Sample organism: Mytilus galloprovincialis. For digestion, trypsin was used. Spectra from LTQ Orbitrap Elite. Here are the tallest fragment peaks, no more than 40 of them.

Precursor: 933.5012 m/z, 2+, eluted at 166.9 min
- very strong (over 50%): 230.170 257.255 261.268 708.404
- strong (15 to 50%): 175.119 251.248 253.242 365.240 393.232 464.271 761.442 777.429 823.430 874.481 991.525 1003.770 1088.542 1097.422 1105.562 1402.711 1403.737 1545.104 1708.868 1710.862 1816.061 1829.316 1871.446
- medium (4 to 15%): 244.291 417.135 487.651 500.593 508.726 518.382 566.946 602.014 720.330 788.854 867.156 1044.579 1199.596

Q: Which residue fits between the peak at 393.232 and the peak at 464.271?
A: It works out to 71.039, which fits alanine (A) (residue mass 71.037).

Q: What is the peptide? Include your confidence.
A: (tmt)-YAPSINPAN(deam)FTALTR, probability 98%

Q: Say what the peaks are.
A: y1 at 175.119, y6 at 708.404, y7 at 823.430, y9 at 991.525, y10 at 1105.562, b1 at 393.232, b2 at 464.271, b5 at 761.442, y10-NH3 at 1088.542, a1 at 365.240, cleaved tag at 230.170

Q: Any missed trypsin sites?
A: There are none.

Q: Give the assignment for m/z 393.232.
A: What appears at m/z 393.232 is b1, namely the first residue (Y), charge 1+.